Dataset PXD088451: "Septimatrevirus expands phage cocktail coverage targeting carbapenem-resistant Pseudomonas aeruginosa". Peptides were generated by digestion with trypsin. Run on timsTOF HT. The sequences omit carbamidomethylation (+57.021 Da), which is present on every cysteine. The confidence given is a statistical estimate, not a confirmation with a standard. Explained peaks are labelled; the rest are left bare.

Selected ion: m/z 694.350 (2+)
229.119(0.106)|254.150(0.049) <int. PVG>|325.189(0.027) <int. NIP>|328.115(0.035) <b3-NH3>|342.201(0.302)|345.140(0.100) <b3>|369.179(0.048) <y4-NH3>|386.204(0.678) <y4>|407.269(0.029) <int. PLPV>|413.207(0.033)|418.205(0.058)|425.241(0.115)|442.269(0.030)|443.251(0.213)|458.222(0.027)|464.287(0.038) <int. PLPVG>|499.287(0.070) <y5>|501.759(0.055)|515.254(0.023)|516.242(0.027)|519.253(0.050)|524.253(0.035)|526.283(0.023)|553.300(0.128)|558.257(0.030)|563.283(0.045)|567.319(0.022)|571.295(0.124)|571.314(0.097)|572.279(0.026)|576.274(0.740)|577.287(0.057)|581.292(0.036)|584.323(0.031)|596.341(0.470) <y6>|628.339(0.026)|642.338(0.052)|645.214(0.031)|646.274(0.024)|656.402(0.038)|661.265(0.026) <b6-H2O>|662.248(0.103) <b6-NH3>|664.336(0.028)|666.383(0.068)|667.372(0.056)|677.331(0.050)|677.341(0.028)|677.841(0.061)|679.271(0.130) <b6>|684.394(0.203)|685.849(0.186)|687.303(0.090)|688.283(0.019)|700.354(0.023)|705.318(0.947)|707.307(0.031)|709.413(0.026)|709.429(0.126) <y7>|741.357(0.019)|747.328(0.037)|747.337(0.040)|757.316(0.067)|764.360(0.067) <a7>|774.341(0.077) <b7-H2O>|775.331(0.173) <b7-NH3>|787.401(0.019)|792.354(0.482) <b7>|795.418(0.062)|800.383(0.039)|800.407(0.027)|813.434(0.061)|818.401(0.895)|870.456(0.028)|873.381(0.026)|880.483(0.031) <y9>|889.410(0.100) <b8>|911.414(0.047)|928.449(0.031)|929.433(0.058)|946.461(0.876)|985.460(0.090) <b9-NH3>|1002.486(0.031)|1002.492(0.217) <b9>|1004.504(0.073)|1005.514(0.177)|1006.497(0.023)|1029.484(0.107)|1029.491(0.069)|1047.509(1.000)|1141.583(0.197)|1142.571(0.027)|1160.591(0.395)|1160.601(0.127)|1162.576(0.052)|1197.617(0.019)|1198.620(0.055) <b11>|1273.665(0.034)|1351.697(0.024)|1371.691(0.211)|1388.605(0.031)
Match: SQEYGNIPLPVGN (confident, 99%)
PTMs: none | Elemental formula: C61H94N16O21 | Theoretical neutral mass: 1386.6779 Da | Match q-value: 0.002 | Termini: one end was not made by the enzyme